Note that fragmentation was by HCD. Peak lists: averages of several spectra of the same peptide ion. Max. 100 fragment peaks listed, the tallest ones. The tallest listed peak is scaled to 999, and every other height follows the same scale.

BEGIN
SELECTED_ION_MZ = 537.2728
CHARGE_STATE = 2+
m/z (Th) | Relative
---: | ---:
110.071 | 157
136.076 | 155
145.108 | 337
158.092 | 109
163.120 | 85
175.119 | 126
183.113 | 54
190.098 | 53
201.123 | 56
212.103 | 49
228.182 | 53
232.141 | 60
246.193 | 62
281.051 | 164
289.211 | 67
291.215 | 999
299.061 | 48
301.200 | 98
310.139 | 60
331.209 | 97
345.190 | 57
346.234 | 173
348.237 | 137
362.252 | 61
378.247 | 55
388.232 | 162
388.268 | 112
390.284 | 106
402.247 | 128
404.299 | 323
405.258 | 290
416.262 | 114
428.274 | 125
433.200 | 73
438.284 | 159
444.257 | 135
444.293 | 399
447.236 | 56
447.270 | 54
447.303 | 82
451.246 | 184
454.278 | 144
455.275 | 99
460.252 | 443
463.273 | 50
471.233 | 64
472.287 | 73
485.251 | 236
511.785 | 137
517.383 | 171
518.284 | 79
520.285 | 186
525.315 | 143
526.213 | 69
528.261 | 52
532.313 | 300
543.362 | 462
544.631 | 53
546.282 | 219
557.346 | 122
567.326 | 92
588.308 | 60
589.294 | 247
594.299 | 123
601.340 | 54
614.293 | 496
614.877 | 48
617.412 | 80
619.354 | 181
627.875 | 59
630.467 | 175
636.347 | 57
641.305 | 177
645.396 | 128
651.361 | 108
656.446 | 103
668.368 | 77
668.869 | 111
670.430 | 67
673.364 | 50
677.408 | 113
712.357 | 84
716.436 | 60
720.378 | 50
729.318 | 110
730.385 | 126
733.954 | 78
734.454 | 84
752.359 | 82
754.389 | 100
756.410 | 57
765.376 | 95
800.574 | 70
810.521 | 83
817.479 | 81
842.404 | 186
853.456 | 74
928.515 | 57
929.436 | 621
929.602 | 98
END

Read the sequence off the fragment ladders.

Precursor neutral mass is 1072.531 Da (m/z 537.2728, charge state 2+).

Reading the y ions from the C-terminus, with water plus a proton (19.018) as the start:
y1 175.119: +156.101 = R
y3 485.251: +310.132 = maybe F + Y; order not shown
y4 614.293: +129.042 = E
y5 729.318: +115.025 = D
y6 842.404: +113.086 = L/I
Remaining mass between the last y ion and MH+: 231.13 = S with the terminal +144.10

b ions read from the N-terminal end; the starting point is a proton (1.007):
b1 232.141: +231.134 = S with the terminal +144.10
b3 460.252: +228.111 = maybe D + L/I, or E + V, or M + P; order not shown
b4 589.294: +129.042 = E
b5 752.359: +163.065 = Y
MH+ less water exceeds the last b ion by 303.17, corresponding to maybe F + R; order not shown

Given the precursor mass, the b ion at 752.359 and the y ion at 175.119 break bonds that are 147.07 apart: F

The matching peptide is [+144.1021]-SLDEYFR; 1072.531 Da is its calculated mass. These steps cannot tell L from I.

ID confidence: 0.99
Annotated peaks: 614.293 y4; 460.252 b3; 145.108 intact tag; 589.294 b4; 485.251 y3; 842.404 y6; 136.076 imm Y; 175.119 y1; 729.318 y5; 158.092 y1-NH3; 752.359 b5; 232.141 b1